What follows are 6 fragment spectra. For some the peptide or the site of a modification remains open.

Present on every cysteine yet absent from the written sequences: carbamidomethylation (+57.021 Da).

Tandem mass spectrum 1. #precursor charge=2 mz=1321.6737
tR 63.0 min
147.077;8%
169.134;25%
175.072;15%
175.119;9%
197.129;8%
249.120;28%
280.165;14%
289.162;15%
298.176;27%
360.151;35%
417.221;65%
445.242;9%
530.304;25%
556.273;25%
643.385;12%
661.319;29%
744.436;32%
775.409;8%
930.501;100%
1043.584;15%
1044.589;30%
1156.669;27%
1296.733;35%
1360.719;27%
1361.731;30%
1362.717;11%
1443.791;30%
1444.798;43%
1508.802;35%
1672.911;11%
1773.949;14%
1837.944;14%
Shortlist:
* SSGQPVTFTDIFGM(+15.99)LIGETLIQNR isolated at M+2 (99%)
Cleavages seen: 13 of 23
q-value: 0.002
Peaks accounted for: 147.077 is a2, 169.134 is internal PV-CO, 175.072 is b2, 175.119 is y1, 197.129 is internal PV, 280.165 is internal PVT-H2O, 289.162 is y2, 298.176 is internal PVT, 360.151 is b4, 417.221 is y3, 445.242 is internal PVTF, 530.304 is y4, 556.273 is b6, 643.385 is y5, 661.319 is internal PVTFTD, 744.436 is y6, 930.501 is y8, 1043.584 is y9, 1044.589 is y9 iso1, 1156.669 is y10, 1296.733 is y12-CH4SO, 1360.719 is y12, 1361.731 is y12 iso1, 1443.791 is y13-CH4SO, 1444.798 is y13-CH4SO iso1

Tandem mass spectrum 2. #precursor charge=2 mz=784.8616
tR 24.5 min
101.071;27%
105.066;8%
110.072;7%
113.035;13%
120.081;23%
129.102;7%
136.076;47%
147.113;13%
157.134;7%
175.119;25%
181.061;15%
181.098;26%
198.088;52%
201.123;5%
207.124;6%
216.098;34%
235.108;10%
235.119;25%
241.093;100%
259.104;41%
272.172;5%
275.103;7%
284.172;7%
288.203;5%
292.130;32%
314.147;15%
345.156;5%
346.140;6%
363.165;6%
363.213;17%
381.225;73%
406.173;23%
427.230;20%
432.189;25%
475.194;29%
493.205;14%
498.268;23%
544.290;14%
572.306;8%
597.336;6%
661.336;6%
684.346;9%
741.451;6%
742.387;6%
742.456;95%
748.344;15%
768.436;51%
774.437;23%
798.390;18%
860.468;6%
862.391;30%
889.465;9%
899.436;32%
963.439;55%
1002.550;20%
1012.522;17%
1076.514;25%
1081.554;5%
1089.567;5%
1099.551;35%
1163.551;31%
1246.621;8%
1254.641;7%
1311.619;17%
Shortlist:
* (+43.01)-SQFSLTNGM(+15.99)YPHK (90%)
Cleavages seen: 10 of 12
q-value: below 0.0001
Peaks accounted for: 101.071 is immonium Q, 110.072 is immonium H, 120.081 is immonium F, 129.102 is y1-H2O, 136.076 is immonium Y, 147.113 is y1, 198.088 is internal TN-H2O, 201.123 is internal SL, 207.124 is internal PH-CO, 216.098 is internal TN, 235.108 is internal FS, 235.119 is internal PH, 241.093 is b2-H2O, 259.104 is b2, 284.172 is y2, 345.156 is internal QFS-H2O, 363.165 is internal QFS, 363.213 is y3-H2O, 381.225 is y3, 406.173 is b3, 475.194 is b4-H2O, 493.205 is b4, 544.290 is y4, 684.346 is y6-CH4SO, 748.344 is y6, 798.390 is y7-CH4SO, 862.391 is y7, 899.436 is y8-CH4SO, 963.439 is y8, 1012.522 is y9-CH4SO, 1076.514 is y9, 1099.551 is y10-CH4SO, 1163.551 is y10, 1246.621 is y11-CH4SO

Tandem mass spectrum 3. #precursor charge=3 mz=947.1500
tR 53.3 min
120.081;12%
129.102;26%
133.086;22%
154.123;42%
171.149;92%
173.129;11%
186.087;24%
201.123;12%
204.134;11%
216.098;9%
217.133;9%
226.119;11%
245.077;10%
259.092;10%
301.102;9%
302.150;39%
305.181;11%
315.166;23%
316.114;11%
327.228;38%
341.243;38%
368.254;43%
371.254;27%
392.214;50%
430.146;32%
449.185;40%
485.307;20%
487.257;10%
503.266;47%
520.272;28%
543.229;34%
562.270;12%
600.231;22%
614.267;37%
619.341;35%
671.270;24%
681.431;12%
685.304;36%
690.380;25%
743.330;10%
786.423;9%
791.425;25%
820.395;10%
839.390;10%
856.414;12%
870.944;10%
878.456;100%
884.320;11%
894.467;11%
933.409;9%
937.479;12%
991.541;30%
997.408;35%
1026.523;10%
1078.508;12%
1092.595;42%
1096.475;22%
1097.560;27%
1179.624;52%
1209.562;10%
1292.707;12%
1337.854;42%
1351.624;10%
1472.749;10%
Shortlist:
* NAGENGSLLVAAPFGM(+15.99)LSTISTAVQSTGK isolated at M+2 (99%)
Cleavages seen: 17 of 28
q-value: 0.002
Peaks accounted for: 120.081 is immonium F, 129.102 is y1-H2O, 186.087 is b2, 204.134 is y2, 302.150 is internal PFG, 305.181 is y3, 315.166 is internal VQS, 392.214 is y4, 449.185 is internal PFGM(+15.99), 520.272 is y5, 562.270 is internal PFGM(+15.99)L, 619.341 is y6, 690.380 is y7, 743.330 is b8, 791.425 is y8, 839.390 is b9-NH3, 856.414 is b9, 870.944 is y17++, 878.456 is y9, 937.479 is b10-H2O, 991.541 is y10, 1026.523 is b11, 1092.595 is y11, 1097.560 is b12, 1179.624 is y12, 1292.707 is y13

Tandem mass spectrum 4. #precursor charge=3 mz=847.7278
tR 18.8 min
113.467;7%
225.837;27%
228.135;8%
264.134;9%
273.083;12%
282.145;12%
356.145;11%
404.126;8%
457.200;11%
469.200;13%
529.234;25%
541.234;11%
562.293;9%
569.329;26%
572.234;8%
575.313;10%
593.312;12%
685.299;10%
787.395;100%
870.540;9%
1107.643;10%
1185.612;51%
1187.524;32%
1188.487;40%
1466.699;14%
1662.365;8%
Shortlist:
* (+43.01)-GGDMSEEKPVDPAPTTVPDGENKK (35%)
Peaks accounted for: 273.083 is b3, 404.126 is b4, 575.313 is y5, 593.312 is y11++, 787.395 is y7, 1185.612 is y11, 1188.487 is b11

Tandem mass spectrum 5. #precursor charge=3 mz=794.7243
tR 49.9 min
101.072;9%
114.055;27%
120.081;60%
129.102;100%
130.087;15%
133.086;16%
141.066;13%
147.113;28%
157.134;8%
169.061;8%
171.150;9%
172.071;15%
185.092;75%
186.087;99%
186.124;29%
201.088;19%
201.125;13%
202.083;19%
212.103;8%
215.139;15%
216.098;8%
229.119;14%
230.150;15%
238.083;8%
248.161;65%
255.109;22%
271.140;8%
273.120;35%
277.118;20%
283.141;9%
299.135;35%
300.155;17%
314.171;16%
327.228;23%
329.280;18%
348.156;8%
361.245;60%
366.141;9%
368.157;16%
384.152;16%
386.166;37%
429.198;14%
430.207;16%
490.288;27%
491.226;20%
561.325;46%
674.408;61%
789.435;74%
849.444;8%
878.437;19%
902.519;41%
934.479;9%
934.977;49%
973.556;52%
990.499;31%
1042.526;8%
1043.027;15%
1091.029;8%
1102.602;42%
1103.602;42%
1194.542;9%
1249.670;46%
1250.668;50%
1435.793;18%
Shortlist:
* (+43.01)-AANSQGNFDGKFEALDLAELTK (80%)
Peaks accounted for: 101.072 is immonium Q, 120.081 is immonium F, 129.102 is y1-H2O, 130.087 is y1-NH3, 147.113 is y1, 172.071 is internal GN, 186.087 is b2, 186.124 is internal GK, 201.088 is internal EA, 201.125 is internal LD-CO, 202.083 is internal NS, 215.139 is internal LT, 216.098 is internal SQ, 229.119 is internal LD, 230.150 is y2-H2O, 248.161 is y2, 255.109 is internal ANS-H2O, 273.120 is internal ANS, 277.118 is internal FE, 300.155 is internal ALD, 314.171 is internal EAL, 348.156 is internal FEA, 361.245 is y3, 429.198 is internal EALD, 490.288 is y4, 561.325 is y5, 674.408 is y6, 789.435 is y7, 902.519 is y8, 934.479 is y17++, 973.556 is y9, 1102.602 is y10, 1103.602 is y10 iso1, 1249.670 is y11, 1250.668 is y11 iso1

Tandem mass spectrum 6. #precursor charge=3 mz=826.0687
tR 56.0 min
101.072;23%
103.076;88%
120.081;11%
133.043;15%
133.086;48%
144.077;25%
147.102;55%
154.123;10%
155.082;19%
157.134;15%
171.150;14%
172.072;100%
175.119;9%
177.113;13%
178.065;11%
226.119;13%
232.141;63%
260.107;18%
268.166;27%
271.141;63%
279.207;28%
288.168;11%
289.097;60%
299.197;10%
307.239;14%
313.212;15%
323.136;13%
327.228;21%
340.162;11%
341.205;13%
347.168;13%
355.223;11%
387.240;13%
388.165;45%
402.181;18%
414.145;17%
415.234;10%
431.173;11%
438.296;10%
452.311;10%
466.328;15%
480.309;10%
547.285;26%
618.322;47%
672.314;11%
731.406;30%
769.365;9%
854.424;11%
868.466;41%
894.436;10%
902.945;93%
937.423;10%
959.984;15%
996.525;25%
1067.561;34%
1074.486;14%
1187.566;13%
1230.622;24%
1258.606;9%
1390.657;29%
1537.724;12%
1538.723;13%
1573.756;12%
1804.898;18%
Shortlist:
* (+43.01)-QVCQLPGLFCYAQHIASIDGR (90%)
Cleavages seen: 17 of 20
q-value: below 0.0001
Peaks accounted for: 101.072 is immonium Q, 120.081 is immonium F, 133.043 is immonium C(cam), 144.077 is a1, 155.082 is internal PG, 172.072 is b1, 175.119 is y1, 232.141 is y2, 260.107 is internal VC, 268.166 is internal LPG, 271.141 is b2, 289.097 is internal CQ, 347.168 is y3, 388.165 is internal VCQ, 402.181 is internal CQL, 414.145 is b3-NH3, 415.234 is internal PGLF, 431.173 is b3, 547.285 is y5, 618.322 is y6, 672.314 is b5, 731.406 is y7, 769.365 is b6, 854.424 is y15++, 868.466 is y8, 894.436 is y16-NH3++, 902.945 is y16++, 996.525 is y9, 1067.561 is y10, 1230.622 is y11, 1390.657 is y12, 1537.724 is y13, 1538.723 is y13 iso1, 1804.898 is y16

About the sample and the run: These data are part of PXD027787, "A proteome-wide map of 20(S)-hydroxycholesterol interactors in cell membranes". The analysed material came from Mus musculus. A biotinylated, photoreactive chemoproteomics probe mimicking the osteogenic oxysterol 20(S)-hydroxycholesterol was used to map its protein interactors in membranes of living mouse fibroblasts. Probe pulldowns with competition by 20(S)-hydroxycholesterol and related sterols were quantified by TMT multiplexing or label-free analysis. Recorded for this sample: strain: NIH3T3; material: cell lysate; extract: biotinylated 20(S)-hydroxycholesterol probe pulldown. The proteins had been digested by trypsin. Frag. method: HCD.